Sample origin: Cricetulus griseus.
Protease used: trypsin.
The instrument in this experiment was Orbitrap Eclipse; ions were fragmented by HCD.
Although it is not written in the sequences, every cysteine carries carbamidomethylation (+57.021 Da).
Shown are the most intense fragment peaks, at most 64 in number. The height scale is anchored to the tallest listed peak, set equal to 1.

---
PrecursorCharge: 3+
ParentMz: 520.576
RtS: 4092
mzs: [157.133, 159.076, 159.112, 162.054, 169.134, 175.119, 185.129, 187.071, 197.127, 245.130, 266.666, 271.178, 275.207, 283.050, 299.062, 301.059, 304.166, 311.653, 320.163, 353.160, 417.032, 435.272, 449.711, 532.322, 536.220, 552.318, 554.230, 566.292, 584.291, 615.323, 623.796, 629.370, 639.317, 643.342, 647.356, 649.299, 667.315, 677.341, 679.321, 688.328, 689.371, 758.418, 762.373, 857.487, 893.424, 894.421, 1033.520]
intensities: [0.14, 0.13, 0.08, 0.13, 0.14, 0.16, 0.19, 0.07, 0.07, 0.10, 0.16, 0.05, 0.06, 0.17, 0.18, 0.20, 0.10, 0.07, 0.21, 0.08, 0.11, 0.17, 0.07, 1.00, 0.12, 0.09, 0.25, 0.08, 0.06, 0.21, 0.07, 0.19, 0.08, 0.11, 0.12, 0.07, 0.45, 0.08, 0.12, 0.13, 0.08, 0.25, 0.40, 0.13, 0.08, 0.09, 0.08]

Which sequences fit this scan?
#1 TNHSNIMDDPFIR | 0.99

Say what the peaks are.
175.119 y1
435.272 y3
532.322 y4
266.666 y4++
647.356 y5
762.373 y6
893.424 y7
353.160 b3
554.230 b5
667.315 b6
271.178 y2-NH3
536.220 b5-H2O
649.299 b6-H2O
639.317 a6
245.130 int. IM
894.421 y7 isotope

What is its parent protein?
SECIS-binding protein 2-like (I79_013548, G3HRS6), residues 294 to 306; number of other genes with the same peptide: 2.

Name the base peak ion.
The peak at m/z 532.322 belongs to y4, i.e. the last 4 residues (PFIR), charge 1+.

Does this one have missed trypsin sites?
Count: 0.

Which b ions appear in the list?
b3, b5 and b6.